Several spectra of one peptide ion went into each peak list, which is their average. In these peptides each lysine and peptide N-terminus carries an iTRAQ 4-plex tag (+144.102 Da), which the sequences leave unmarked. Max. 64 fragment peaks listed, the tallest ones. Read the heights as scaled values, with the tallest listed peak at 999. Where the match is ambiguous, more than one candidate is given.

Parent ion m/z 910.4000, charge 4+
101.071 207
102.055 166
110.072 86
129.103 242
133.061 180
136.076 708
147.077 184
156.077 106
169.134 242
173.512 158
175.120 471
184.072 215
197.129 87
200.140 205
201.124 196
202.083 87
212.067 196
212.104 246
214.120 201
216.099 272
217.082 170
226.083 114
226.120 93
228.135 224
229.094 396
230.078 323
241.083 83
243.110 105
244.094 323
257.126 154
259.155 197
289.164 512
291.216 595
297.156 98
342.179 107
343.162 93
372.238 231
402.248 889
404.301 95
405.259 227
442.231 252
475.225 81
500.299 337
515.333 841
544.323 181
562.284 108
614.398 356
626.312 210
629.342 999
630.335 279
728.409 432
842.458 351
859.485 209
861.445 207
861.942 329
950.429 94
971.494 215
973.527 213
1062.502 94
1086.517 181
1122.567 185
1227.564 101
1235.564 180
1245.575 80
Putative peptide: NIQEVNEDTGPVNEQS(+79.97)DDDNNNNMNVIINR - low, 50%; or NIQEVNEDT(+79.97)GPVNEQSDDDNNNNMNVIINR - low, 50%
These differ only in where the modification sits.
Fragment ions, taking the likeliest candidate: {"175.120": "y1", "289.164": "y2", "402.248": "y3", "515.333": "y4", "614.398": "y5", "859.485": "y7", "973.527": "y8", "259.155": "b1", "372.238": "b2", "500.299": "b3", "629.342": "b4", "728.409": "b5", "842.458": "b6", "971.494": "b7", "1086.517": "b8", "1227.564": "b10-NH3", "169.134": "internal PV-CO", "197.129": "internal PV", "200.140": "internal IN-CO", "202.083": "internal DN-CO", "214.120": "internal VN", "216.099": "internal NE-CO", "217.082": "internal DT", "226.083": "internal NE-H2O", "228.135": "internal IN", "229.094": "internal NN", "230.078": "internal DN", "244.094": "internal NE", "343.162": "internal EVN", "101.071": "Q immonium", "102.055": "E immonium", "630.335": "b4+i"}

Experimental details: The material is from Plasmodium falciparum. Fragmentation was done with HCD.